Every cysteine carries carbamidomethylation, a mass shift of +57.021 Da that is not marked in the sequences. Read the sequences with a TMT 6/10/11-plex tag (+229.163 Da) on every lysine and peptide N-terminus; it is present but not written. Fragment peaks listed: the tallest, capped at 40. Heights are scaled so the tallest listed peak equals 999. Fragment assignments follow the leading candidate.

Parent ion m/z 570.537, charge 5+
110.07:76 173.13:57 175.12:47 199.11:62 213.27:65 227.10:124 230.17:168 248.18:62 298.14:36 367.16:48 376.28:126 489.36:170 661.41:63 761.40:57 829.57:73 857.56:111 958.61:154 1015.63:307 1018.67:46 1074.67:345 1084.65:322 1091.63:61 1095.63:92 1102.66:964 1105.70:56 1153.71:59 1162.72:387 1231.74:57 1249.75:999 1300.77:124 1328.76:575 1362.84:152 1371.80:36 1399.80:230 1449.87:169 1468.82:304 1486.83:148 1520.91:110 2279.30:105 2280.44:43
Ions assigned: 199.11 is internal-PE-CO, 227.10 is internal-PE, 230.17 is tag ion, 298.14 is internal-PEA, 376.28 is y1, 489.36 is y2, 661.41 is y4, 829.57 is a5, 857.56 is b5, 958.61 is b6, 1015.63 is b7, 1018.67 is y5, 1074.67 is a8, 1084.65 is b8-H2O, 1102.66 is b8, 1105.70 is y6, 1162.72 is y7, 1231.74 is y8-H2O, 1249.75 is y8, 1300.77 is a10, 1328.76 is b10, 1362.84 is y9, 1371.80 is a11, 1399.80 is b11, 1449.87 is y10, 1468.82 is b12-H2O, 1486.83 is b12, 1520.91 is y11
Top candidate: GKGGVTGSPEASISGSKGDLK - firm, 99%
Formula: C112[13C]16H218N28[15N]4O39
Theoretical neutral mass: 2847.6477 Da
Share of listed intensity explained: 89%
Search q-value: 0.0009
Source protein: Neuroblast differentiation-associated protein AHNAK (AHNAK, Q09666)
Species: Homo sapiens
Observed mass: 2847.649 Da
Order not fixed by the main ion series: G1-V5, P9-E10, G18-D19

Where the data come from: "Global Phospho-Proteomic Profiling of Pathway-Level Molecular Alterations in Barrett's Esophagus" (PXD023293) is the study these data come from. Taxonomy: Homo sapiens. Experimental condition: material: esophageal biopsy; multiplexed: Barrett's esophagus, paired adjacent normal and non-Barrett's control biopsies. Protease for the digest: trypsin. For these measurements the instrument was Q Exactive HF-X. Where isotope peaks gave a fragment's charge, it was converted to its singly charged m/z.